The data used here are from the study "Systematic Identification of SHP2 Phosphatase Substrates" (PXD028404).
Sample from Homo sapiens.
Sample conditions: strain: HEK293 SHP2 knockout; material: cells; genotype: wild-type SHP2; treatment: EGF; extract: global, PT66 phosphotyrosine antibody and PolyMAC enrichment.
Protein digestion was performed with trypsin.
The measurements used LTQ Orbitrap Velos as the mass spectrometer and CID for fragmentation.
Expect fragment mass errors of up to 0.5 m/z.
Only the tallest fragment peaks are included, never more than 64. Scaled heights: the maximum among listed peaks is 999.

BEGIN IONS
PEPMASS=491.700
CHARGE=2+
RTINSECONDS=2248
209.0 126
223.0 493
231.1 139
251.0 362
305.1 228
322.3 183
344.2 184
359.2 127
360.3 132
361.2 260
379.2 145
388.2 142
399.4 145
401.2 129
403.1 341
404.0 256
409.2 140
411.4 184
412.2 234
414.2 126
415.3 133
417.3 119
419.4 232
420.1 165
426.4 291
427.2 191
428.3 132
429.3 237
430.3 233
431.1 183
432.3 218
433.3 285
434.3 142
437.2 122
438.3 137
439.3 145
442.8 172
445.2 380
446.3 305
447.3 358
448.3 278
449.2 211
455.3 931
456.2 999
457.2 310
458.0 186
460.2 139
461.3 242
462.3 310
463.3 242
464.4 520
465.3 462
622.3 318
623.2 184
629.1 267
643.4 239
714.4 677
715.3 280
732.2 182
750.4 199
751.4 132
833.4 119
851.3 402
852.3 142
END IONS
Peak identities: a2 223.0, b7 851.3, b2 251.0, b5 622.3, y3 361.2, b6 750.4, y3-NH3 344.2, b3 322.3, y6 or b6-H2O 732.2, b4 379.2, b7 13C 852.3
Top candidate: SYAGY(ph)QTL, probability 0.99
Calculated monoisotopic mass: 981.3845 Da
Matched intensity: 18%
Backbone bonds with an ion: 6 of 7
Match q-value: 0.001
Protein's organism: Homo sapiens
Neutral mass: 981.385 Da